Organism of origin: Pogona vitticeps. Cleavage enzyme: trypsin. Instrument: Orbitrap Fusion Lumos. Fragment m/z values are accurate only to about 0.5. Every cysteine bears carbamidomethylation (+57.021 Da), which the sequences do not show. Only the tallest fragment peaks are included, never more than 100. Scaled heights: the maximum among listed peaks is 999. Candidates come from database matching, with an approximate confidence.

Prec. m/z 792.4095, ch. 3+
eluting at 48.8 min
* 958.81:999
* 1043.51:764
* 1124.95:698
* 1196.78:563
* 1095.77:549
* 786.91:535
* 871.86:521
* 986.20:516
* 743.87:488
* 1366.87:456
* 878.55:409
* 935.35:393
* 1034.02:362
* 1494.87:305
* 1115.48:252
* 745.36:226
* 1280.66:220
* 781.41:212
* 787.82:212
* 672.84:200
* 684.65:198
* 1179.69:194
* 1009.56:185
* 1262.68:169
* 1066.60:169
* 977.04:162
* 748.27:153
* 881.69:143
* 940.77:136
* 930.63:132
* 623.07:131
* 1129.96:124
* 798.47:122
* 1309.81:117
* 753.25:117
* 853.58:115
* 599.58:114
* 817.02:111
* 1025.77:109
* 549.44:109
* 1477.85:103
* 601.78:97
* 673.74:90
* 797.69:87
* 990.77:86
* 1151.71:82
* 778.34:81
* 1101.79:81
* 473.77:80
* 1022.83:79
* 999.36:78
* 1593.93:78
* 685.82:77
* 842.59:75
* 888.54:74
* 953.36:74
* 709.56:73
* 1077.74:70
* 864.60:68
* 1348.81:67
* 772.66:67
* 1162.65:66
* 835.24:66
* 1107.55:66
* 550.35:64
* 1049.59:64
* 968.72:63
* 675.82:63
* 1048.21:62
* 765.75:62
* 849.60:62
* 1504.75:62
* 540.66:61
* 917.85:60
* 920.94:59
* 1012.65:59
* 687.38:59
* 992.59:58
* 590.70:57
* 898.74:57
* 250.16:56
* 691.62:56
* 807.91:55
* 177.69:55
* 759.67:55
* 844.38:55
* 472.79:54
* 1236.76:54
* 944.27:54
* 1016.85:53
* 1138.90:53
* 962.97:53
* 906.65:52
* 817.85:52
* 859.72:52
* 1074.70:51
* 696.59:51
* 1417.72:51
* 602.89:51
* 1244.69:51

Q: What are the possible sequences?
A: KYNTDCVQGLTHSKAAEILAR
Conf.: almost certain, 99%

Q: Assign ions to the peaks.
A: 871.86 -> y8, 958.81 -> y9, 1095.77 -> y10, 1196.78 -> y11, 1309.81 -> y12, 1366.87 -> y13, 1494.87 -> y14, 748.27 -> y14²⁺, 1593.93 -> y15, 797.69 -> y15²⁺, 935.35 -> y17²⁺, 881.69 -> b7, 1009.56 -> b8, 1066.60 -> b9, 1179.69 -> b10, 1280.66 -> b11, 1417.72 -> b12, 709.56 -> b12²⁺, 1504.75 -> b13, 753.25 -> b13²⁺, 817.02 -> b14²⁺, 940.77 -> y9-H2O, 1077.74 -> y10-H2O, 1477.85 -> y14-NH3, 992.59 -> b8-NH3, 1049.59 -> b9-NH3, 1162.65 -> b10-NH3, 1262.68 -> b11-H2O, 853.58 -> y8-H2O or a7